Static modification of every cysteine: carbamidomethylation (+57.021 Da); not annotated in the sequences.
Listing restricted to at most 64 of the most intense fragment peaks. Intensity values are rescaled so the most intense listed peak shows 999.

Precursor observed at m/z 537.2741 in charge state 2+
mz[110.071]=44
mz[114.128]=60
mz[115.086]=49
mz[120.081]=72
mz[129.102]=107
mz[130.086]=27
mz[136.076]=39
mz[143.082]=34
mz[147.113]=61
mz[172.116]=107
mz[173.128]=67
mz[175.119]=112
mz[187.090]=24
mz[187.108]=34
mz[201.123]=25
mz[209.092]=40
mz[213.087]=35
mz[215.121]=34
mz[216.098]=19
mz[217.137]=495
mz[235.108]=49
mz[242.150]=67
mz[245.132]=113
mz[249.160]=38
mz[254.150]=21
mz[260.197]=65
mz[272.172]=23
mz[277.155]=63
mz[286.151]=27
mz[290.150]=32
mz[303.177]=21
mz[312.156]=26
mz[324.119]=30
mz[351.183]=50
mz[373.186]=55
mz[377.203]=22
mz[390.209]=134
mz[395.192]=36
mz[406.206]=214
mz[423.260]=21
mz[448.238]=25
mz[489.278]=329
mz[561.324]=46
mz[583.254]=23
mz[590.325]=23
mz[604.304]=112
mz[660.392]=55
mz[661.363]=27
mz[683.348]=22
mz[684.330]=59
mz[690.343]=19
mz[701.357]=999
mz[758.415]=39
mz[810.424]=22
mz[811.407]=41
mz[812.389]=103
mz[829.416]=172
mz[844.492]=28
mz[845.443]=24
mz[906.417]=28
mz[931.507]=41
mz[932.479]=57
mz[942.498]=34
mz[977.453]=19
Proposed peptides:
- MLQPDVSQR [high]
PTMs: none; Molecular formula: C44H76N14O15S; Calculated mass: 1072.5335 Da; Precursor error: +0.1 ppm; Share of listed intensity explained: 65%; Cleavages seen: 8 of 8; Neutral mass: 1072.534 Da
Peak annotations: y1 (175.119) | internal VS (187.108) | internal PD (213.087) | internal SQ (216.098) | a2 (217.137) | internal LQ (242.150) | b2 (245.132) | y2-NH3 (286.151) | y2 (303.177) | internal PDV (312.156) | y6++ (351.183) | b3 (373.186) | y3 (390.209) | y7-H2O++ (406.206) | y4 (489.278) | y5 (604.304) | y6-H2O (683.348) | y6 (701.357) | y7-H2O (811.407) | y7-NH3 (812.389) | y7 (829.416) | y8 (942.498)

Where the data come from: Species: Homo sapiens. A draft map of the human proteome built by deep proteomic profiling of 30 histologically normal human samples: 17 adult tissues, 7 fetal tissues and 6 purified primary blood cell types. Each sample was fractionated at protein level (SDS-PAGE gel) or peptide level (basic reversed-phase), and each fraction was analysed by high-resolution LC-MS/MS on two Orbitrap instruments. The sample: clinical group: histologically normal; time: adult; material: testis; extract: basic reversed-phase peptide fractionation; method: basic reversed-phase fractionation, LTQ Orbitrap Elite; fraction: 03. Digest: trypsin. Fragmentation was done with HCD.